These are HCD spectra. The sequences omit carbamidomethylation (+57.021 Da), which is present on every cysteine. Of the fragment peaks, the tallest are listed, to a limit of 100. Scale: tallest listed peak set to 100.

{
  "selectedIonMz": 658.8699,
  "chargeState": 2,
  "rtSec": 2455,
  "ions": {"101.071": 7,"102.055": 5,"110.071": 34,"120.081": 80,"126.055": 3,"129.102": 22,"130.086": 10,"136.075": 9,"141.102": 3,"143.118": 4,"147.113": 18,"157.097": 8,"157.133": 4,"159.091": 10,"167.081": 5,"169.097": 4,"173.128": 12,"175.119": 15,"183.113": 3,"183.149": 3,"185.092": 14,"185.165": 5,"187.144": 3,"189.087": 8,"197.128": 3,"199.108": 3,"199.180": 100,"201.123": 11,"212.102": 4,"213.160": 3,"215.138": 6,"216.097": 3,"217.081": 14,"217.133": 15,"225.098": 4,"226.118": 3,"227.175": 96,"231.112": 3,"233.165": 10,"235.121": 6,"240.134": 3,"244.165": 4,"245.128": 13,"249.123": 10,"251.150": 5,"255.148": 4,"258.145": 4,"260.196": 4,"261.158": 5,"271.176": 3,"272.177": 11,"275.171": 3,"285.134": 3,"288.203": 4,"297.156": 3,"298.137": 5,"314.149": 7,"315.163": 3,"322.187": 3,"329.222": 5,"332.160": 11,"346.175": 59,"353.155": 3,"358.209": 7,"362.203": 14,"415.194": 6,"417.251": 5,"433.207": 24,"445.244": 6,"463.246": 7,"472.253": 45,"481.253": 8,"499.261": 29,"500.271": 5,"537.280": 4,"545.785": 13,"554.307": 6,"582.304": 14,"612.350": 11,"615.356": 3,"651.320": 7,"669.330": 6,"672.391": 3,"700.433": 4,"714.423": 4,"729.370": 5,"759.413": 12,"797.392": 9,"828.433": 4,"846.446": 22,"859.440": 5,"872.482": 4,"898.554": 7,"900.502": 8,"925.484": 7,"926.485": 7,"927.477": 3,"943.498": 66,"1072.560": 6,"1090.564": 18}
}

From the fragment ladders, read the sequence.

The precursor sits at m/z 658.8699 with charge 2+, so the neutral mass is 1315.725 Da.

Starting from water plus a proton (19.018), the y series reads from the C-terminus:
y1 147.113: +128.095 = K
y2 275.171: +128.058 = Q
y3 362.203: +87.032 = S
y4 499.261: +137.058 = H
y5 612.350: +113.089 = L/I
y6 759.413: +147.063 = F
y7 846.446: +87.033 = S
y8 943.498: +97.052 = P
y9 1090.564: +147.066 = F
From the last y ion to the whole peptide (MH+): 226.17 = perhaps L/I + L/I

Putting the steps together: [226.17 Da]FPSFLHSQK. This is not a full sequence. Each L may be isoleucine.

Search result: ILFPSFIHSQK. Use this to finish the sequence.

226.17 = IL (calculated 226.168)
Whole peptide: calculated 1315.729 Da, measured 1315.725.

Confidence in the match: 99%
Fragment matches:
- a_2+, 199.180
- b_2+, 227.175
- F immonium, 120.081
- y_8+, 943.498
- y_8++, 472.253
- H immonium, 110.071
- y_4+, 499.261
- y_1-H2O+, 129.102
- y_7+, 846.446
- y_1+, 147.113
- y_9+, 1090.564
- int(FP-CO), 217.133
- y_3+, 362.203
- int(PSFIH), 582.304
- int(PS), 185.092
- y_9++, 545.785
- int(FP), 245.128
- y_6+, 759.413
- int(FPS), 332.160
- y_5+, 612.350
- y_1-NH3+, 130.086
- int(LF-CO), 233.165
- y_4-H2O+, 481.253
- int(PS-CO), 157.097
- int(FPS-H2O), 314.149
- Q immonium, 101.071
- y_8-H2O++, 463.246
- int(LFP), 358.209
- y_8-H2O+ 13C, 926.485
- y_8-H2O+, 925.484
- int(LFPS), 445.244
- int(PSFIHS), 669.330
- y_9-H2O+, 1072.560
- int(IH), 251.150
- int(PS-H2O), 167.081
- int(LF), 261.158
- y_2-NH3+, 258.145
- int(HS), 225.098
- y_7-H2O+, 828.433
- int(HSQ), 353.155
- int(SQ), 216.097
- y_2+, 275.171